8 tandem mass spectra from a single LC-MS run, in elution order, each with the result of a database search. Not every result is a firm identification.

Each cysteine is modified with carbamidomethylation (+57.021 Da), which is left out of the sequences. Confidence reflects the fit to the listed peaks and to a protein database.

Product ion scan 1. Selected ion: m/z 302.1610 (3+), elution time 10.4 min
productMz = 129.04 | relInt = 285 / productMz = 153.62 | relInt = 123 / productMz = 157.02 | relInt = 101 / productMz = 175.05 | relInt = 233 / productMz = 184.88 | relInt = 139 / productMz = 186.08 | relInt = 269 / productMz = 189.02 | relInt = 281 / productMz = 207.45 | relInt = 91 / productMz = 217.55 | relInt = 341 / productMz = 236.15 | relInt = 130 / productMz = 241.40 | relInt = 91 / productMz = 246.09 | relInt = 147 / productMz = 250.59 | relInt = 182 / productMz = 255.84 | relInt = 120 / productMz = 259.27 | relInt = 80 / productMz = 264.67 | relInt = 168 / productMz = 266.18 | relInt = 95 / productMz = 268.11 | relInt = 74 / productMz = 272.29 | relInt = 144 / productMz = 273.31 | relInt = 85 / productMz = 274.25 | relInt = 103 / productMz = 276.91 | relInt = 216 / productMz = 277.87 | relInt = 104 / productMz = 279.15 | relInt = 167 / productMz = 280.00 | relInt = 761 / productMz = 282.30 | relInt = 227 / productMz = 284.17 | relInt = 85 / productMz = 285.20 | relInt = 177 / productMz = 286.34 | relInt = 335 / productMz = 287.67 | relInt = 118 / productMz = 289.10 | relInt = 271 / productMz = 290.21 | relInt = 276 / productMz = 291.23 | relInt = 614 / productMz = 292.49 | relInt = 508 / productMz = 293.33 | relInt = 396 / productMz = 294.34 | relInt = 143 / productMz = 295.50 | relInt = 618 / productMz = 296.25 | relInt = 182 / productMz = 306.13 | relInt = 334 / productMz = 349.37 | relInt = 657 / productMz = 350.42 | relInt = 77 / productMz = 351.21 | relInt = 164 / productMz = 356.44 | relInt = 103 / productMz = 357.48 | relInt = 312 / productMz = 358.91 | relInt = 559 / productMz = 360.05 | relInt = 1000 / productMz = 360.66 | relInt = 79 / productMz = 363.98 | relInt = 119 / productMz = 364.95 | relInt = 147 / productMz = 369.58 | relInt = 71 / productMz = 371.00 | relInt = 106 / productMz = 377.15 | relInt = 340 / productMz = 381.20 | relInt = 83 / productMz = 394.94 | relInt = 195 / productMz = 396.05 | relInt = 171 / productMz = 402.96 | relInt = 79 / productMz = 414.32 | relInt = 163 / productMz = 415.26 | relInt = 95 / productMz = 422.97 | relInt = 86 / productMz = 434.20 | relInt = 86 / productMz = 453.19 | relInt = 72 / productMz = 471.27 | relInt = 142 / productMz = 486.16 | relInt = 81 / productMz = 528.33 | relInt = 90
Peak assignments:
y1 +R: 175.05
y2 +M: 306.13
y3 +A: 377.15
y4 +G: 434.20
y4++: 217.55
y5++ +G: 246.09
y7++ +LN(deam): 360.05
b2 +GK: 186.08
b4 +LN(deam): 414.32
b5 +G: 471.27
b5++: 236.15
b6 +G: 528.33
b6++: 264.67
b5-H2O: 453.19
Best candidate: GKLN(deam)GGAMR (95%)
Precursor neutral mass: 903.461 Da
Order not shown by the fragments: G1-K2, L3-N4

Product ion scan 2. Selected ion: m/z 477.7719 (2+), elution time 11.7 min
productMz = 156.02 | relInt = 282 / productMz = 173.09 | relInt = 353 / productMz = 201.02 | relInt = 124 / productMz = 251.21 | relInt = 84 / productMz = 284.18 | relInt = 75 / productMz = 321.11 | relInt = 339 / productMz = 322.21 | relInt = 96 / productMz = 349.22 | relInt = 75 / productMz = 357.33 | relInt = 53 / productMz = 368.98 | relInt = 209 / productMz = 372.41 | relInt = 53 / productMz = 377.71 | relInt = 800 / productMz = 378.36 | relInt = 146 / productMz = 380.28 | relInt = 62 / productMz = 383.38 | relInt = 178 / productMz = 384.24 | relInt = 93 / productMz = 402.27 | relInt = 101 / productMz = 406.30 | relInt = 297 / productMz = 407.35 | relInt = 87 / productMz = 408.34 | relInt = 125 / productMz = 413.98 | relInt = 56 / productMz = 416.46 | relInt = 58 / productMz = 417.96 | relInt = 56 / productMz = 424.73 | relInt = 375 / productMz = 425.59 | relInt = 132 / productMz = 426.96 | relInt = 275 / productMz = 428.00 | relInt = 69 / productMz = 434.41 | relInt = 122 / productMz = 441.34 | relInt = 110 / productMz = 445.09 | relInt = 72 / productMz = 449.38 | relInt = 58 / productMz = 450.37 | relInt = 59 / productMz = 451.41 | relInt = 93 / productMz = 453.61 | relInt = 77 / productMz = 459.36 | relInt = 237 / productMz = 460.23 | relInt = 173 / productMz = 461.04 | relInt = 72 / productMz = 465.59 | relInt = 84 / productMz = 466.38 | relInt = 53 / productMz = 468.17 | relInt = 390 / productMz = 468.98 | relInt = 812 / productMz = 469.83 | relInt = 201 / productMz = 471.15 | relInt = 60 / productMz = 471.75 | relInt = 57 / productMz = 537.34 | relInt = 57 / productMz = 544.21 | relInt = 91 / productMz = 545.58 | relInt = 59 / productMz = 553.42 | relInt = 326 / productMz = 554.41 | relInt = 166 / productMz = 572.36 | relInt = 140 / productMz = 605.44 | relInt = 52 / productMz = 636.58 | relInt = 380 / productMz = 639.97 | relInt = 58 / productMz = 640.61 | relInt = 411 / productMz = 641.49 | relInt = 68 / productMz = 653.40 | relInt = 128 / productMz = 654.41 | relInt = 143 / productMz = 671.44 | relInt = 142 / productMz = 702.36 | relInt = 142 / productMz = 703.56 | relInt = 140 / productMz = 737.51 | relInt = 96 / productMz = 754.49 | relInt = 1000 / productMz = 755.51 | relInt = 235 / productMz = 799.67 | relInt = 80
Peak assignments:
y1 +H: 156.02
y2 +K: 284.18
y3 +V: 383.38
y5 +GI: 553.42
y6 +S: 640.61
y6++: 321.11
y7 +N: 754.49
y7++: 377.71
y8++ +L: 434.41
b2 +SL: 201.02
b4 +NS: 402.27
b5 +G: 459.36
b6 +I: 572.36
b7 +V: 671.44
b8 +K: 799.67
y7-NH3: 737.51
b5-H2O: 441.34
b7-H2O: 653.40
b7-NH3: 654.41
a2: 173.09
precursor-H2O++: 468.98
y6 M+1: 641.49
y7 M+1: 755.51
Best candidate: SLNSGIVKH (99%)
Precursor neutral mass: 953.529 Da
Order not shown by the fragments: none

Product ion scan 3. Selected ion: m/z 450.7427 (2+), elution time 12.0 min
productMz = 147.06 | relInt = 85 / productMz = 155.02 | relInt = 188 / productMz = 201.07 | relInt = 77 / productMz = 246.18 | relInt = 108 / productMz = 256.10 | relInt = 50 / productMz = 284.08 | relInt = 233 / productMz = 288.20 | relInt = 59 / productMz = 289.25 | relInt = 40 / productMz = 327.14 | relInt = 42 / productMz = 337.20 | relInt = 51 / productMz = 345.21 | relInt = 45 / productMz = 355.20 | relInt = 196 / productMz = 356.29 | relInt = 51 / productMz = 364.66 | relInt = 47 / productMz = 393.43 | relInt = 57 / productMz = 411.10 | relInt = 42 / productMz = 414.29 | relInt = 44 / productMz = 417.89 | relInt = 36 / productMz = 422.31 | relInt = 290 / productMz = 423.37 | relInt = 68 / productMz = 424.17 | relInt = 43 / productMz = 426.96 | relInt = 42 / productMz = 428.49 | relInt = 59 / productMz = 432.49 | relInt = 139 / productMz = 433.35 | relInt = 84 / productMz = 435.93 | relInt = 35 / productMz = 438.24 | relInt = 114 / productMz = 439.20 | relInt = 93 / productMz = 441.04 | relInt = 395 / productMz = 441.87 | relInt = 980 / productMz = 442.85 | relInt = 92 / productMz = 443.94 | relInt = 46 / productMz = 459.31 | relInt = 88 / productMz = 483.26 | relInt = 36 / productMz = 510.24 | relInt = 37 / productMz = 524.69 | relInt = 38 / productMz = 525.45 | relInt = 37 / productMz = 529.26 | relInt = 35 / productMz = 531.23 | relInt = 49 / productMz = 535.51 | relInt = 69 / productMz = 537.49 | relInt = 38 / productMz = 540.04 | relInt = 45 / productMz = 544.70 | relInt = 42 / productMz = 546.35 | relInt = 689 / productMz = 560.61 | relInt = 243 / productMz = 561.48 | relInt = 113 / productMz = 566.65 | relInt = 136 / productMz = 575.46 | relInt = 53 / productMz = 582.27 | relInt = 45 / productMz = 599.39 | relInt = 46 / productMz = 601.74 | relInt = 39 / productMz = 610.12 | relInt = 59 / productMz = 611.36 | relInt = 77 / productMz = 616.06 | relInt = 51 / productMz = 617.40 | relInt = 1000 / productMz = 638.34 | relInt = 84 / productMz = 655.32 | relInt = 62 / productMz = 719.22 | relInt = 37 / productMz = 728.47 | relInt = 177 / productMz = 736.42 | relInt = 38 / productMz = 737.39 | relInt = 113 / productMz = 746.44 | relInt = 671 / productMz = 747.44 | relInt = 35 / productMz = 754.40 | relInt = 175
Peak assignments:
y1 +K: 147.06
y2 +V: 246.18
y3 +V: 345.21
y4 +N: 459.31
y5 +S: 546.35
y6 +A: 617.40
y7 +Q(deam): 746.44
y8++ +P: 422.31
b2 +GP: 155.02
b3 +Q(deam): 284.08
b4 +A: 355.20
b7 +SNV: 655.32
b8 +V: 754.40
y6-H2O: 599.39
y7-H2O: 728.47
b4-H2O: 337.20
b7-NH3: 638.34
b8-H2O: 736.42
b8-NH3: 737.39
a3: 256.10
precursor-H2O++: 441.87
b4 M+1: 356.29
y7 M+1: 747.44
Best candidate: GPQ(deam)ASNVVK (99%)
Precursor neutral mass: 899.471 Da
Order not shown by the fragments: none

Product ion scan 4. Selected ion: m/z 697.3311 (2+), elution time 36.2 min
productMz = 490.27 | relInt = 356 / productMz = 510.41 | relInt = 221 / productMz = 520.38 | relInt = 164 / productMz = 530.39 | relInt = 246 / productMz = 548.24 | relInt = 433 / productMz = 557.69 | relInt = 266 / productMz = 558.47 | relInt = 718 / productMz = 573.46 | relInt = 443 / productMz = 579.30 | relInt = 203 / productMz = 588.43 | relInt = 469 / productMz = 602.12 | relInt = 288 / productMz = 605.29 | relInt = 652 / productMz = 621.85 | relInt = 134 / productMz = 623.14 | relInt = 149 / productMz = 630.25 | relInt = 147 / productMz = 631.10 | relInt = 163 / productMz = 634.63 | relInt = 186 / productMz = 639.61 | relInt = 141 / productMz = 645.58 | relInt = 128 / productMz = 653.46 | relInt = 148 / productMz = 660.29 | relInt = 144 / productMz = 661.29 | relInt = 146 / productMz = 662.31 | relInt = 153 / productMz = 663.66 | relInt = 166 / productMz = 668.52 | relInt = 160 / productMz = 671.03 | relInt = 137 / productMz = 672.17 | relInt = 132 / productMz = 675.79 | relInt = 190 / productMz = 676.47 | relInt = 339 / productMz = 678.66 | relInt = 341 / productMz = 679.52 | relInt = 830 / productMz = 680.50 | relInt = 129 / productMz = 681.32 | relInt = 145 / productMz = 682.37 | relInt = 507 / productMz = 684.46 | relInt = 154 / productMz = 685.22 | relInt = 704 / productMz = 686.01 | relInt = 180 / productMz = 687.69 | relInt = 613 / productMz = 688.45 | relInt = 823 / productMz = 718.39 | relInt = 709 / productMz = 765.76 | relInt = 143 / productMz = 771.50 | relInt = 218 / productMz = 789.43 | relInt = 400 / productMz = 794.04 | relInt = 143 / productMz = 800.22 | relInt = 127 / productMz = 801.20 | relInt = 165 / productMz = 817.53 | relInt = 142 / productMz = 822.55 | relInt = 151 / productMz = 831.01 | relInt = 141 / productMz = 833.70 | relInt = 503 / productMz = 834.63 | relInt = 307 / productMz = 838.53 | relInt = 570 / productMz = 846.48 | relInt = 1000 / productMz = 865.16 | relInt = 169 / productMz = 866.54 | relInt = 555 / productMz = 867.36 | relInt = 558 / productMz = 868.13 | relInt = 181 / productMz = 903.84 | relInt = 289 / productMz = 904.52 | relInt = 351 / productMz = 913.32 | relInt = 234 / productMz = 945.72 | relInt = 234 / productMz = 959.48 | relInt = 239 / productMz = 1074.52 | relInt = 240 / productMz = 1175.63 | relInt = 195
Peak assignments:
y4: 490.27
y5 +D: 605.29
y6 +I: 718.39
y7 +Q: 846.48
y8 +I: 959.48
y9 +D: 1074.52
y10 +T: 1175.63
y10++: 588.43
b5: 548.24
b6 +Q: 676.47
b7 +I: 789.43
b8 +D: 904.52
b5-H2O: 530.39
b7-H2O: 771.50
a5: 520.38
precursor-H2O++: 688.45
Best candidate: AFTDIQIDGEER (99%)
Precursor neutral mass: 1392.648 Da
Order not shown by the fragments: A1-F2, G9-R12

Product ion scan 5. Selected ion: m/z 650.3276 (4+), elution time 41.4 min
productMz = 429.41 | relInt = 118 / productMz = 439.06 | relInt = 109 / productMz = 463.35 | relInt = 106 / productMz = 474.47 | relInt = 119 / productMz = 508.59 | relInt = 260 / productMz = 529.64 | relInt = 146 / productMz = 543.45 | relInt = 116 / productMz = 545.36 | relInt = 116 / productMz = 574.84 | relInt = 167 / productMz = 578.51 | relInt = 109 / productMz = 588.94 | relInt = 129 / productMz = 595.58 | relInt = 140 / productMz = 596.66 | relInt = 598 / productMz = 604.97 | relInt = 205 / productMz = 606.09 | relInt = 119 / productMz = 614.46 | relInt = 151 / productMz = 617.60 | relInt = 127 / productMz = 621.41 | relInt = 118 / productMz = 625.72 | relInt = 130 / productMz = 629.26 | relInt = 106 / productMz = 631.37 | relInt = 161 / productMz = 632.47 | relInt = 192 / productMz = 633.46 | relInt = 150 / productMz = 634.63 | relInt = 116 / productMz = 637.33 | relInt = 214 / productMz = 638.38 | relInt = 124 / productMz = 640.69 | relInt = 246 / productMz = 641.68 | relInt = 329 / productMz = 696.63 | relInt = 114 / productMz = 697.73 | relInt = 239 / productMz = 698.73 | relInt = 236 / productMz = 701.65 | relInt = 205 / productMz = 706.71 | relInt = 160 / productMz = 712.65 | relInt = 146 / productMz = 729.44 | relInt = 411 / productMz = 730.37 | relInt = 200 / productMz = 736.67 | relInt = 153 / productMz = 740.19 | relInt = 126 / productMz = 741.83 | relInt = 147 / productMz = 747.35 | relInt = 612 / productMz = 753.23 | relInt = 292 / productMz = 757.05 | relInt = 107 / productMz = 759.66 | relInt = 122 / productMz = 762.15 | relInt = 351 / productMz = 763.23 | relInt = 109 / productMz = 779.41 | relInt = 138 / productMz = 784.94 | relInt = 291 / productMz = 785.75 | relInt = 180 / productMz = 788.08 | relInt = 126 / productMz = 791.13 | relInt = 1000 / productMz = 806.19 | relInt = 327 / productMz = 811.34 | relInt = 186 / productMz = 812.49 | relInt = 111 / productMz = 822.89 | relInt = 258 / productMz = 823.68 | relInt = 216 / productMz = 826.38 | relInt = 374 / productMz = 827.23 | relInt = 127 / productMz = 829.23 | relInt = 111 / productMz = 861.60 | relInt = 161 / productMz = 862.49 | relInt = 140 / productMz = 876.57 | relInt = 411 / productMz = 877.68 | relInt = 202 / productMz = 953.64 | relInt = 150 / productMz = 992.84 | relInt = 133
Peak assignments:
y4: 429.41
y5 +N: 543.45
y6 +A: 614.46
y7 +D: 729.44
y8 +F: 876.57
y17+++: 596.66
y21+++: 747.35
b7: 811.34
b9 +AA: 953.64
b13++: 697.73
b14++ +Q(deam): 762.15
b15++ +Q: 826.38
b16++ +A: 861.60
y15++ or y23+++: 822.89
y7 M+1: 730.37
b7 M+1: 812.49
y8 M+1: 877.68
Best candidate: MNIHVTDAAKQALQ(deam)QAFDANPGKK as its M+1 isotope (25%) or MNIHVTDAAKQ(deam)ALQ(deam)QAFDANPGKK (20%) or MNIHVTDAAKQ(deam)ALQQ(deam)AFDANPGKK (15%) or MNIHVTDAAKQALQ(deam)Q(deam)AFDANPGKK (10%)
Precursor neutral mass: 2597.281 Da (M+1 peak)

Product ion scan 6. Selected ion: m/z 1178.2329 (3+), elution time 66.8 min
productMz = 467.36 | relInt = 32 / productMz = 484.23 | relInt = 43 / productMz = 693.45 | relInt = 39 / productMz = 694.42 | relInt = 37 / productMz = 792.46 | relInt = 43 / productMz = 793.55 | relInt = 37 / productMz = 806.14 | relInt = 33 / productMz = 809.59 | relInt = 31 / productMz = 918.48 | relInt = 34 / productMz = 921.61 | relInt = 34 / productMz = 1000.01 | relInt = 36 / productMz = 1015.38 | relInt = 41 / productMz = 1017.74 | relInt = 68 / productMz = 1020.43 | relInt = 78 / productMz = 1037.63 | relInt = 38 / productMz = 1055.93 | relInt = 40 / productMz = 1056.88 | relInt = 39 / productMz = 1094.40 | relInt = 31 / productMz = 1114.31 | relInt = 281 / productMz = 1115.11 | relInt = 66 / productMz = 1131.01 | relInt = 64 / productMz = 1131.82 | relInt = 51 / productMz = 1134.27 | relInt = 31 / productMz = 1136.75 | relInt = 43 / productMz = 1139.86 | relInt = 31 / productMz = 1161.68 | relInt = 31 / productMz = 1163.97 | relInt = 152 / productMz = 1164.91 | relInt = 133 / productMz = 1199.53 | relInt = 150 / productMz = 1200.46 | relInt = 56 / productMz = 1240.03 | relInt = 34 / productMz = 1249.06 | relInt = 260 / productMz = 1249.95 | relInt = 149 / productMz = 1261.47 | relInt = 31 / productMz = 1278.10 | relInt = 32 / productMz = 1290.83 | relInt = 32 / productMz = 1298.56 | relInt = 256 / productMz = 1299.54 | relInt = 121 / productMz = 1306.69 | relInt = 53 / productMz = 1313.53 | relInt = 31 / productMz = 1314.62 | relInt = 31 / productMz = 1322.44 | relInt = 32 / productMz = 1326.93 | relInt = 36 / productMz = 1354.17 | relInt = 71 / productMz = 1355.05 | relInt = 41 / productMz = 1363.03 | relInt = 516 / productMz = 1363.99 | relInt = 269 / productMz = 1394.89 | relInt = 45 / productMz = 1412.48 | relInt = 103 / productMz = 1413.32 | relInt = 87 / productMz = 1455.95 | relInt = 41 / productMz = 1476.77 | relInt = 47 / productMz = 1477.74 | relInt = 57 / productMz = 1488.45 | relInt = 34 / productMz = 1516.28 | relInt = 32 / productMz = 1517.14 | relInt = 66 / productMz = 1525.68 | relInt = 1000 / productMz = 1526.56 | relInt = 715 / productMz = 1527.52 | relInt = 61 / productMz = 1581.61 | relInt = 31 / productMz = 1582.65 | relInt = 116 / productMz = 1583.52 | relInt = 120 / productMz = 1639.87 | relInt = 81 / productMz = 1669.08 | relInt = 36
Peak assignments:
y8: 918.48
y20++: 1114.31
y21++ +V: 1163.97
y22++ +A: 1199.53
y23++ +V: 1249.06
y24++ +V: 1298.56
y25++ +E: 1363.03
y26++ +V: 1412.48
y27++ +E: 1476.77
y28++ +P: 1525.68
y29++ +N: 1582.65
b5: 484.23
b8 +PEV: 809.59
b10 +EV: 1037.63
b11 +V: 1136.75
b13 +AV: 1306.69
b8-NH3: 792.46
b10-NH3: 1020.43
Best candidate: AALNNPEVEVVAVNDLTDANMLAHLLQYDSVHG (90%)
Precursor neutral mass: 3531.677 Da
Order not shown by the fragments: A1-N4, N14-L25, L26-G33

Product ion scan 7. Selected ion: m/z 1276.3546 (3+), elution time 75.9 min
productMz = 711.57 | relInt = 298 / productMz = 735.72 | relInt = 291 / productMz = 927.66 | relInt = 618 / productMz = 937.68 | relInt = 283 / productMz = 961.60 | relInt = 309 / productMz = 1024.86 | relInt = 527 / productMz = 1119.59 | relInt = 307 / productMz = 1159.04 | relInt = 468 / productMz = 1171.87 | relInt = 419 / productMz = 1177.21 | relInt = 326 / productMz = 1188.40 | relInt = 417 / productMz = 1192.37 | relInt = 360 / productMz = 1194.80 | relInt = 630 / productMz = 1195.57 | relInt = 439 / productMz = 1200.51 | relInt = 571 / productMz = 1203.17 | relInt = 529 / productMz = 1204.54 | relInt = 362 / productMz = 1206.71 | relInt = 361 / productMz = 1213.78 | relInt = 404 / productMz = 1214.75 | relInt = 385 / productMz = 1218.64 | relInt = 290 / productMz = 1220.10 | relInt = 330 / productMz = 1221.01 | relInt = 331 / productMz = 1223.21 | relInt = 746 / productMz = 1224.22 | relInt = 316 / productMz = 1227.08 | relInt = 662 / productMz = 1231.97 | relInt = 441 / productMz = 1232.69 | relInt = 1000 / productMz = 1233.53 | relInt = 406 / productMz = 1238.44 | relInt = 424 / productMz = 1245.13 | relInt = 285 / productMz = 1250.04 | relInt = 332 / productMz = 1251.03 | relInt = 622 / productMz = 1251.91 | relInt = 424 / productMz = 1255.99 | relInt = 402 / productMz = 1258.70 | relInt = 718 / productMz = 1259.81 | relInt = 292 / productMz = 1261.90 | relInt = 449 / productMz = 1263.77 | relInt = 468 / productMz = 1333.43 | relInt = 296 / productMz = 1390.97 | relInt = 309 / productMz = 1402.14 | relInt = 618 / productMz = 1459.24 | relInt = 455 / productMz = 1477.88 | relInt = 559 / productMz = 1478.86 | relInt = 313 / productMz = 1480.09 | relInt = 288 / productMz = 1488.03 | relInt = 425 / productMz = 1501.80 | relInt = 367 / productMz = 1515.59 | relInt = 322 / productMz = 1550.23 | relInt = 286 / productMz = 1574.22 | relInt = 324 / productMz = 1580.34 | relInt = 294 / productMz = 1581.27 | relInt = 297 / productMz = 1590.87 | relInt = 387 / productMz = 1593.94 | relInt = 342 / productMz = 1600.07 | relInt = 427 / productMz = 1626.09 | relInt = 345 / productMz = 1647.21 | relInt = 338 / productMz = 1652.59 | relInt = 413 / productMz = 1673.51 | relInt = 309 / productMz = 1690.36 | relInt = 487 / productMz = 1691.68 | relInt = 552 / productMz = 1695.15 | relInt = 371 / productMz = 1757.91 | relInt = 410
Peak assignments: no assignments
Best candidate: none found
Precursor neutral mass: 3826.042 Da

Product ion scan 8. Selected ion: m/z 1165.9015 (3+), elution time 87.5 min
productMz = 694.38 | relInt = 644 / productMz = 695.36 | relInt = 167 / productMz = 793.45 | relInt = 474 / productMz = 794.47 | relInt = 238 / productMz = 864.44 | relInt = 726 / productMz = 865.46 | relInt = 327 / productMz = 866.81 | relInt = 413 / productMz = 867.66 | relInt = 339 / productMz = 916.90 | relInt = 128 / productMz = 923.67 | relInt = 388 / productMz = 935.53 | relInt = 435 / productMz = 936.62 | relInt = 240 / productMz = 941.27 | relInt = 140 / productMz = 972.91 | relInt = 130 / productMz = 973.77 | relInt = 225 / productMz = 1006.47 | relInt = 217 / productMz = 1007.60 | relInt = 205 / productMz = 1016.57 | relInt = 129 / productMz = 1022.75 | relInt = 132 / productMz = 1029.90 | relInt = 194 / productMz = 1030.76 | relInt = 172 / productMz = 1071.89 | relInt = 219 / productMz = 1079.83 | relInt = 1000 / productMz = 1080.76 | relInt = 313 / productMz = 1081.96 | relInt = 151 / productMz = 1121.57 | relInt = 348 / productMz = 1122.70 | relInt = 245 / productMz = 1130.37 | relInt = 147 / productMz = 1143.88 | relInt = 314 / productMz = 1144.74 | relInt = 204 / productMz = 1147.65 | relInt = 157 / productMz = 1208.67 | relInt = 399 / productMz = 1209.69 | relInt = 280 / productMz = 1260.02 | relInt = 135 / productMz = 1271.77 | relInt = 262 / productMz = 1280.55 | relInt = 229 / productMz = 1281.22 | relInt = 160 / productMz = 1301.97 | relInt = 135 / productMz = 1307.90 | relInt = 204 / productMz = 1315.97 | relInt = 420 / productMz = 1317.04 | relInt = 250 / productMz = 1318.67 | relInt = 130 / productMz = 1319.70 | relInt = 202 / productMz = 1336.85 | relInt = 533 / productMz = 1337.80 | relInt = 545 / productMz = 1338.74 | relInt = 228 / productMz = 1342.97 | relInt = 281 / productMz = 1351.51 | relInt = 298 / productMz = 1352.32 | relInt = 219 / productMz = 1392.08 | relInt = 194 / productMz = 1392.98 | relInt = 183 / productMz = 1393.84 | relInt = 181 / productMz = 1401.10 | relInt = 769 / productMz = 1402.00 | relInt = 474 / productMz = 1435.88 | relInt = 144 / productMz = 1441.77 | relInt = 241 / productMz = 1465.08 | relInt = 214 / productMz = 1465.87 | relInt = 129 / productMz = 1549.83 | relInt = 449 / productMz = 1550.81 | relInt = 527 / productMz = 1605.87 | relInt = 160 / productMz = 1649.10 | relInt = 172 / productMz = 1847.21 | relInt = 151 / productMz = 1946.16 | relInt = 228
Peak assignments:
y19++: 1079.83
y21++ +EE: 1208.67
b6: 793.45
b12: 1435.88
b15++ +LIA: 866.81
b16++ +I: 923.67
b18++ +EG: 1016.57
y12 or y26-H2O++: 1465.08
b6 M+1: 794.47
Best candidate: YRDDWGSTVEEPLIAIEGIQIN(deam)N(deam)TDVRVYK (15%) or YRDDWGSTVEEPLIAIEGIQ(deam)INNTDVR(cit)VYK (15%) or YRDDWGSTVEEPLIAIEGIQ(deam)IN(deam)NTDVRVYK (15%) or YRDDWGSTVEEPLIAIEGIQIN(deam)NTDVR(cit)VYK (15%)
Precursor neutral mass: 3494.683 Da

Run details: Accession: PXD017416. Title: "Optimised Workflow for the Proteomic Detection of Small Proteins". The specimen is from Bacillus subtilis subsp. subtilis str. 168. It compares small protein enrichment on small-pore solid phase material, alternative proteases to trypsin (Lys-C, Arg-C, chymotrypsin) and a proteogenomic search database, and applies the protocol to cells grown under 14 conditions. Conditions of this sample: strain: 168 trp+; material: cells (intracellular proteins); extract: Arg-C digest; method: LTQ Orbitrap Elite, CID. Proteolytic enzyme: trypsin. Peptides were fragmented with CID. Fragment tolerance: 0.5 m/z.